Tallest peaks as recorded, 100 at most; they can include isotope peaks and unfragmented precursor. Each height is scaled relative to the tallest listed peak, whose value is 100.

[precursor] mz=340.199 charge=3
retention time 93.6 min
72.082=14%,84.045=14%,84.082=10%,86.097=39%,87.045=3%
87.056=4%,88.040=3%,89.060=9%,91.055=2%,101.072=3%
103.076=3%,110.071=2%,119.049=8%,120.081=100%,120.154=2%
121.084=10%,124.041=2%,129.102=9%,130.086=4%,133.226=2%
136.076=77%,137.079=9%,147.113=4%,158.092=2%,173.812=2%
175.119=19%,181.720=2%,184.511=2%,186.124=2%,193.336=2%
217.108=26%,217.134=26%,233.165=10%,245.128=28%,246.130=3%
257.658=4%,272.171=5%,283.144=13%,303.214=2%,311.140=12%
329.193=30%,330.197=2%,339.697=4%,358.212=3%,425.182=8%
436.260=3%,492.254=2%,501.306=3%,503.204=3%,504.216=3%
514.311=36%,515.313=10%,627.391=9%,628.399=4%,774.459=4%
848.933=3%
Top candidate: FPFIPNKR
How sure: firm
Mods: none
Molecular formula: C50H75N13O10
Theoretical neutral mass: 1017.5760 Da
Cleavages seen: 6 of 7
Measured neutral mass: 1017.575 Da
Residues whose order the peaks leave open: P5-N6
Peak identities: 175.12 = y1; 303.21 = y2; 514.31 = y4; 257.66 = y4(2+); 627.39 = y5; 774.46 = y6; 436.26 = y7(2+); 245.13 = b2; 158.09 = y1-NH3; 217.13 = a2; 358.21 = int(PFI); 84.08 = immonium K-NH3; 86.10 = immonium L/I; 87.06 = immonium N; 120.08 = immonium F; 121.08 = immonium F 13C; 246.13 = b2 13C; 515.31 = y4 13C; 628.40 = y5 13C

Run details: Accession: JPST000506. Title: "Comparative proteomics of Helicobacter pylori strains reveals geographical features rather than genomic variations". For digestion, trypsin was used.